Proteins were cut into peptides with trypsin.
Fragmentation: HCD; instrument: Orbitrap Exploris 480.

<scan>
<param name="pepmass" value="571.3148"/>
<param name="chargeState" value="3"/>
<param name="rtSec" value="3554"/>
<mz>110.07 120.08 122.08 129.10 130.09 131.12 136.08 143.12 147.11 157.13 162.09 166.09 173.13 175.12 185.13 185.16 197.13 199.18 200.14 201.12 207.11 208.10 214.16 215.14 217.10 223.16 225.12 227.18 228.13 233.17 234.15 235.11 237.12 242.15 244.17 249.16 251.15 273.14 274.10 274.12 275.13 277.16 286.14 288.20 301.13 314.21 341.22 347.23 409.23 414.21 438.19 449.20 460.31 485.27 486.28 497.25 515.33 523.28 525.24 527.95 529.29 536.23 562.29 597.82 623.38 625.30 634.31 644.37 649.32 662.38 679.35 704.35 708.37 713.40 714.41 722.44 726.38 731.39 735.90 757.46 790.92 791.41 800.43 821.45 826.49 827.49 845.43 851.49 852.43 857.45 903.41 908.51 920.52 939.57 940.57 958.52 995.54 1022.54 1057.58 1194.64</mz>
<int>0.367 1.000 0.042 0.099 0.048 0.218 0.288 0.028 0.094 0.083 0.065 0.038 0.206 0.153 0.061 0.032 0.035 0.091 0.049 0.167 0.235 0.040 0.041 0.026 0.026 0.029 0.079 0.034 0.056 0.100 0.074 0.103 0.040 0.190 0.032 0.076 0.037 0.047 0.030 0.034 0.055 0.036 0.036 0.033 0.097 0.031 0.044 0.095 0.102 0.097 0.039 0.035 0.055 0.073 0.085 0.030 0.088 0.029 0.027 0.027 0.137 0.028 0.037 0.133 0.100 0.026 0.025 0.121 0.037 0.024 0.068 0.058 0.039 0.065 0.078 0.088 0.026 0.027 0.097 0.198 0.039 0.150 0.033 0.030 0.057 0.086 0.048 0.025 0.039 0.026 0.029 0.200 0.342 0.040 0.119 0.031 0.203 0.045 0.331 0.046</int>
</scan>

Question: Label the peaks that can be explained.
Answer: y1 +R (175.12), y2 +L (288.20), y4 +NI (515.33), y5 +E (644.37), y6 +L (757.46), y7 +Y (920.52), y8 +H (1057.58), y8^2 (529.29), y9 +H (1194.64), y9^2 (597.82), y10^2 +Y (679.35), y11^2 +I (735.90), b2 +LQ (242.15), y12-H2O^2 (790.92), y12-NH3^2 (791.41), b2-NH3 (225.12), a2 (214.16), int NIL (341.22), int IYH (414.21), int YHH (438.19), immonium H (110.07), immonium Y (136.08)

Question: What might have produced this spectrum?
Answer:
  LQIYHHYLENILR (confidence 0.99)
Probably co-isolated: FSGEVYILSK [z=2] - y1 (147.11), y2 (234.15), b2 (235.11), y3 (347.23), y4 (460.31), y5 (623.38), y6 (722.44), y7 (851.49), y8 (908.51), y9 (995.54)